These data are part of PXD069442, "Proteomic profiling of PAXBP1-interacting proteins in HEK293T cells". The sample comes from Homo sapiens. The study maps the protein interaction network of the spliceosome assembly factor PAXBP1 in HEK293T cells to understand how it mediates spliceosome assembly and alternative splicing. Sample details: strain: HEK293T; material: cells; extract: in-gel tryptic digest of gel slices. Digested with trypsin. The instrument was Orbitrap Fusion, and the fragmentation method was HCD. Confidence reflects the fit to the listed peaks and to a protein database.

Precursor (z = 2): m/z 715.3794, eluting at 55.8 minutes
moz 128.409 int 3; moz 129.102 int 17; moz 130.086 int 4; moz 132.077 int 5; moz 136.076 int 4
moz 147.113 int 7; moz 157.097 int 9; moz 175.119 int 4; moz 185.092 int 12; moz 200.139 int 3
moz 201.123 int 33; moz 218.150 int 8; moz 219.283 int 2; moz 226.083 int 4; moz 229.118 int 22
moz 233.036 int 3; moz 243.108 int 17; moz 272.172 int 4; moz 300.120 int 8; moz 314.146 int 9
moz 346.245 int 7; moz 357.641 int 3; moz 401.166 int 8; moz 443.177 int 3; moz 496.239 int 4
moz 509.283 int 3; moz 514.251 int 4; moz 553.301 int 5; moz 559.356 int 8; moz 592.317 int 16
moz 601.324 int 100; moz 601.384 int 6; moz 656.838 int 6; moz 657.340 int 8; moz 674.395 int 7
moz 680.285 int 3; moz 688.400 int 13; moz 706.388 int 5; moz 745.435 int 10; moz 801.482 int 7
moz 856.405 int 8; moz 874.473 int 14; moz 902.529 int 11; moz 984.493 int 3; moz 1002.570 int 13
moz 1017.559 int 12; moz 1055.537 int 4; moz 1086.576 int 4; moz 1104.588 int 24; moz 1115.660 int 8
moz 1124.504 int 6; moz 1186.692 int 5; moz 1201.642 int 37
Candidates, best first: {"VEPSDTIENVKAK": 0.99}
PTMs: none; Molecular formula: C61H104N16O23; Calculated monoisotopic mass: 1428.7460 Da; Precursor error: -1.2 ppm; Share of listed intensity explained: 71%; Backbone bonds with an ion: 10 of 12; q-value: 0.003; Specificity: one end was not made by the enzyme; Stretches of unproven order: V1-E2, N9-V10
Annotated peaks: 129.102 y1-H2O; 130.086 y1-NH3; 147.113 y1; 157.097 int PS-CO; 185.092 int PS; 200.139 y2-H2O; 201.123 a2; 218.150 y2; 229.118 b2; 300.120 int PSD; 346.245 y3; 401.166 int PSDT; 509.283 y9++; 514.251 int PSDTI; 559.356 y5; 592.317 y11-H2O++; 601.324 y11++; 656.838 y12-H2O++; 657.340 y12-H2O++ isotope; 688.400 y6; 801.482 y7; 902.529 y8; 1017.559 y9; 1086.576 y10-H2O; 1104.588 y10; 1201.642 y11